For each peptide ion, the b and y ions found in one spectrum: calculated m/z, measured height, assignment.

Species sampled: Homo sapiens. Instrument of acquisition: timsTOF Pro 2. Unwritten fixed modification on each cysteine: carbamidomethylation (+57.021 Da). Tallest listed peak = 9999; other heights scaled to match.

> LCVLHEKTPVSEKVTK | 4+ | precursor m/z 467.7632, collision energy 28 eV
248.160 | 6342 y2+
274.122 | 2151 b2+
346.203 | 5805 y6++
347.229 | 1075 y3+
373.190 | 2795 b3+
444.263 | 3010 y8++
475.324 | 7309 y4+
486.274 | 2365 b4+
604.366 | 3440 y5+
623.333 | 6987 b5+
623.356 | 1290 y11++
691.398 | 9999 y6+
790.467 | 6450 y7+
887.520 | 4946 y8+
988.567 | 5912 y9+
1116.662 | 3654 y10+

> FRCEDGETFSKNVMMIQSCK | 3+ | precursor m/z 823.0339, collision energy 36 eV
522.234 | 1833 y4+
635.318 | 4167 y5+
663.322 | 3501 y11++
766.359 | 9999 y6+
785.851 | 3833 b13++
897.399 | 6332 y7+
1110.510 | 7665 y9+
1160.995 | 1833 b19++
1229.489 | 3999 b10+
1238.605 | 1833 y10+
1325.637 | 7831 y11+

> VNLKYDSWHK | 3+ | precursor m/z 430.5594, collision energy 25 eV
214.119 | 7211 b2+
284.172 | 3442 y2+
470.251 | 3769 y3+
482.238 | 9999 y7++
672.310 | 6557 y5+
835.373 | 6557 y6+
963.468 | 5410 y7+

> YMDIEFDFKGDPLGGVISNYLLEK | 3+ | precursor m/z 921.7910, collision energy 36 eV
295.111 | 7197 b2+
389.239 | 4511 y3+
410.138 | 7441 b3+
523.222 | 6220 b4+
568.322 | 3659 y10++
652.265 | 4145 b5+
729.816 | 1219 b12++
779.430 | 1341 y6+
799.333 | 4877 b6+
866.462 | 1219 y7+
949.456 | 9999 b17++
979.546 | 1219 y8+
1056.554 | 2683 y19++
1121.076 | 2805 y20++
1131.525 | 2561 b20++
1135.636 | 7074 y10+
1177.618 | 5122 y21++
1192.657 | 1219 y11+
1235.131 | 2927 y22++

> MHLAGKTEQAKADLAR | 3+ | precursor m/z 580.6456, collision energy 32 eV
246.156 | 1983 y2+
269.107 | 4760 b2+
359.240 | 2142 y3+
382.191 | 9604 b3+
436.751 | 4443 y8++
453.228 | 6508 b4+
474.267 | 1983 y4+
501.272 | 9999 y9++
545.304 | 6586 y5+
551.796 | 4126 y10++
615.844 | 6269 y11++
633.835 | 1983 b12++
638.344 | 1904 b6+
644.354 | 1031 y12++
673.399 | 6430 y6+
679.873 | 2619 y13++
736.415 | 3730 y14++
744.436 | 2301 y7+
872.495 | 1745 y8+
996.493 | 1904 b9+
1001.537 | 2778 y9+
1067.530 | 6191 b10+
1102.585 | 3174 y10+
1358.739 | 793 y13+

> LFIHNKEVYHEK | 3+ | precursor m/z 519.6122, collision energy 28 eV
261.160 | 3491 b2+
402.698 | 3967 y6++
413.214 | 7065 y3+
523.767 | 6113 y8++
576.278 | 793 y4+
592.296 | 3730 y9++
648.838 | 793 y10++
675.346 | 2063 y5+
722.373 | 9999 y11++
804.389 | 5712 y6+
932.484 | 3254 y7+
1046.526 | 1983 y8+

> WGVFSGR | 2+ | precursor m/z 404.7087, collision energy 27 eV
232.140 | 3034 y2+
319.172 | 1629 y3+
466.241 | 4606 y4+
565.309 | 3091 y5+
622.331 | 9999 y6+